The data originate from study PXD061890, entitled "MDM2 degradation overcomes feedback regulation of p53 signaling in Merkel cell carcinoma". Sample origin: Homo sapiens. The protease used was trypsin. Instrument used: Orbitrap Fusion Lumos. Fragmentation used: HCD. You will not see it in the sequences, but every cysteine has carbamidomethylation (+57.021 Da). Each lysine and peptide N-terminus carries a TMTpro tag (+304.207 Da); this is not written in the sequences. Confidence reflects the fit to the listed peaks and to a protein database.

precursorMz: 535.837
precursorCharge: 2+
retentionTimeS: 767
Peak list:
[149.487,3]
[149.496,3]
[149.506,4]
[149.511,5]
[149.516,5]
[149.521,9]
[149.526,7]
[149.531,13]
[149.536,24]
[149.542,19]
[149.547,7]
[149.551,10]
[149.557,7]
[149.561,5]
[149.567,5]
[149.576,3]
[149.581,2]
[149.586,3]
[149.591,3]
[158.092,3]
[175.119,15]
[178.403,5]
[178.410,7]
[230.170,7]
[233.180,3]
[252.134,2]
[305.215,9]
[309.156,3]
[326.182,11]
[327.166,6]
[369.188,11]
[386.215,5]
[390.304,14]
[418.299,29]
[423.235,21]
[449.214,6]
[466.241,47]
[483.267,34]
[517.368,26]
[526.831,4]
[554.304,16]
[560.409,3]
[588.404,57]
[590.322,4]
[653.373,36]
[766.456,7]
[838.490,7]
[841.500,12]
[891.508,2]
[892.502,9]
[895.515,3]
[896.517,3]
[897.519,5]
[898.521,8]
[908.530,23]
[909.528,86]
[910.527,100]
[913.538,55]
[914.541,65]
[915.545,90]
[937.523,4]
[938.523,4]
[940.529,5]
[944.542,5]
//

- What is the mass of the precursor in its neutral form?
  1069.659 Da, from (m/z − 1.00728) × 2.

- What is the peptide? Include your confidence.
  IVAPPGGR
Estimated confidence: secure

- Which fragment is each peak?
  158.09 y1-NH3 | 175.12 y1 | 252.13 internal-PPG | 305.22 whole tag | 309.16 internal-PPGG | 369.19 y4-NH3 | 386.22 y4 | 390.30 a1 | 418.30 b1 | 466.24 y5-NH3 | 483.27 y5 | 517.37 b2 | 526.83 precursor-H2O++ | 554.30 y6 | 560.41 a3 | 588.40 b3 | 653.37 y7

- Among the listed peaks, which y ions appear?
  y1, y4, y5, y6 and y7.

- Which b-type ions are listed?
  b1, b2 and b3.

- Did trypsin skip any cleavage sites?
  No.

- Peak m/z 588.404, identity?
  The peak at m/z 588.404 is b3: the first 3 residues (IVA), charge 1+.